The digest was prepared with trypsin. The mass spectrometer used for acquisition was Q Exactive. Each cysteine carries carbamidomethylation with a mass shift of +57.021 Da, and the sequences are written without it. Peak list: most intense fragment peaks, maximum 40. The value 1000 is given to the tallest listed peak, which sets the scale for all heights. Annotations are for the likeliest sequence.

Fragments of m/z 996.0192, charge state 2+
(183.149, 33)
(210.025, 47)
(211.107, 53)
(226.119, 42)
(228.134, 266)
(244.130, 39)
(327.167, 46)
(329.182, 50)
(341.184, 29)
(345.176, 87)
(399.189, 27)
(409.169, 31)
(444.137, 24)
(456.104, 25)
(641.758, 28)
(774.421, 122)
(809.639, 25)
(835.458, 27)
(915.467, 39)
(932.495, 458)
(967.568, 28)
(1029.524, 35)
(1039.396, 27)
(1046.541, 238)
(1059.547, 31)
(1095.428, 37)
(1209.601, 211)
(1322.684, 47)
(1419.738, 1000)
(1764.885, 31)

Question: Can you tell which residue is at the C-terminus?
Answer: Arginine, R.

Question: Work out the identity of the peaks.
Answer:
* 932.495 = y8+
* 1046.541 = y9+ +N
* 1209.601 = y10+ +Y
* 1322.684 = y11+ +I
* 1419.738 = y12+ +P
* 774.421 = y13++ +K
* 228.134 = b2+ +VQ
* 329.182 = b3+ +T
* 1059.547 = b9+
* 915.467 = y8-NH3+
* 211.107 = b2-NH3+
* 244.130 = internal DK
* 327.167 = internal TDK-H2O
* 341.184 = internal DKP
* 345.176 = internal TDK

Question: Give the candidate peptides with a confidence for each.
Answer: VQTDKPIYNPGQTVQFR (prob. 0.99)

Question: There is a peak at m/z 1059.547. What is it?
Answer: The peak at m/z 1059.547 is b9+: the first 9 residues (VQTDKPIYN), charge 1+.

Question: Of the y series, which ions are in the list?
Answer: y8, y9, y10, y11, y12 and y13.